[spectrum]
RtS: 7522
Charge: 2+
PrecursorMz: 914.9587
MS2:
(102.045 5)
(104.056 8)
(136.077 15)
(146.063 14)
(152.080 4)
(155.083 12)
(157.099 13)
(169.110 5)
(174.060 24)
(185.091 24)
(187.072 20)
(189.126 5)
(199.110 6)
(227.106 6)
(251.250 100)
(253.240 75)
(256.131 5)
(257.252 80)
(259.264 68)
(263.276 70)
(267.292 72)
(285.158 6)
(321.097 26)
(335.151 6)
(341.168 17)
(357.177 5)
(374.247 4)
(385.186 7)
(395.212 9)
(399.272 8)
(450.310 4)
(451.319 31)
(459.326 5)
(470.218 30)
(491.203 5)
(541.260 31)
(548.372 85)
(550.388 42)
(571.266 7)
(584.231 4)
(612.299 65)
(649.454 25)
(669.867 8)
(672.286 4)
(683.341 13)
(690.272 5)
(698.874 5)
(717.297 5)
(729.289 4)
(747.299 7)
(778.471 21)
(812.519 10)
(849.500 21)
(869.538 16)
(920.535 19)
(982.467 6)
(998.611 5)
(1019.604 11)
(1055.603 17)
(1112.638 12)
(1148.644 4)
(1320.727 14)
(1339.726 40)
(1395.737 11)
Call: [Acetyl]-MM[Oxidation]LGPEGGEGYVVK[TMTpro]
Reliability: 95%
PTMs: acetylation on the N-terminus, oxidation on M2 and a TMTpro tag on K14 | Molecular formula: C74[13C]7H130N16[15N]2O25S2 | Calculated monoisotopic mass: 1827.9071 Da | Observed mass: 1827.903 Da | Order not shown by the fragments: P5-E6, G8-E9
Peak annotations:
- imm Y, 136.077
- a1, 146.063
- b1, 174.060
- b2, 321.097
- y1, 451.319
- b4, 491.203
- y2, 550.388
- y3, 649.454
- y10^2+, 669.867
- b6, 717.297
- y4, 812.519
- y5, 869.538
- y7, 1055.603
- y8, 1112.638
- y10-18, 1320.727
- y11, 1395.737

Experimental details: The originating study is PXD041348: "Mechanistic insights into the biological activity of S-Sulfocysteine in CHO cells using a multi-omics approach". The analysed material came from Cricetulus griseus. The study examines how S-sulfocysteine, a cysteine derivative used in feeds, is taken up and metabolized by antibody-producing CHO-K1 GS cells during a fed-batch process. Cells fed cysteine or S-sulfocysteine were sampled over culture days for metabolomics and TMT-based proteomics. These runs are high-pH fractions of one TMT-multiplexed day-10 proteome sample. Sample details: run type: fraction series; strain: CHO-K1 GS; material: cells; extract: tryptic peptides, high pH reversed-phase fraction; fraction: fraction 2. Protein cleavage by trypsin. Acquisition was done on timsTOF Pro.